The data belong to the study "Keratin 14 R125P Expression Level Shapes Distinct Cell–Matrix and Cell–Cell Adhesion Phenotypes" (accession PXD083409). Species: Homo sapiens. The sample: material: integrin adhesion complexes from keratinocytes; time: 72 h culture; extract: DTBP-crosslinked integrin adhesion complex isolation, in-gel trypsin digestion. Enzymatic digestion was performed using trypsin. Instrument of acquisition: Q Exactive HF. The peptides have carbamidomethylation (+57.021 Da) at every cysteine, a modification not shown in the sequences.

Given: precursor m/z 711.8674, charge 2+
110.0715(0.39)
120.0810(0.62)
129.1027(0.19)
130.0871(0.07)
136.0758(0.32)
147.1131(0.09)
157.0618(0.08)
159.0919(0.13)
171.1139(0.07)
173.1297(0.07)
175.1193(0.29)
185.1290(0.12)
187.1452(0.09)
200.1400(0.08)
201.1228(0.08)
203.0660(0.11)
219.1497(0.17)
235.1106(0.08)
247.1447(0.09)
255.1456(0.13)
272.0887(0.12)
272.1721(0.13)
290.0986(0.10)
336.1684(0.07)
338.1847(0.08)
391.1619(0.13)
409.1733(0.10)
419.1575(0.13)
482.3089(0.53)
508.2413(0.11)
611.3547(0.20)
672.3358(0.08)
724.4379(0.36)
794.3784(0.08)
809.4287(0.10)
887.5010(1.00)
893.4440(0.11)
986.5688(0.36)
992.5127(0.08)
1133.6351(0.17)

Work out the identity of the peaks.
  175.1193 y1
  272.1721 y2
  482.3089 y4
  611.3547 y5
  724.4379 y6
  887.5010 y7
  986.5688 y8
  1133.6351 y9
  203.0660 b2
  290.0986 b3
  255.1456 y2-NH3
  272.0887 b3-H2O
  419.1575 b4-H2O
  794.3784 b7-H2O
  219.1497 int(FV-CO)
  247.1447 int(FV)
  120.0810 imm(F)
  136.0758 imm(Y)

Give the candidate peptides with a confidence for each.
SN(deam)SFVYLEPLPR
Certainty: high, 98%

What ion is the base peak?
m/z 887.5010 is assigned as y7, that is, the last 7 residues (YLEPLPR), charge 1+.

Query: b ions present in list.
b2 and b3.

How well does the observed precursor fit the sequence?
Taking 711.8668 as the calculated m/z, the error equals +0.8 ppm.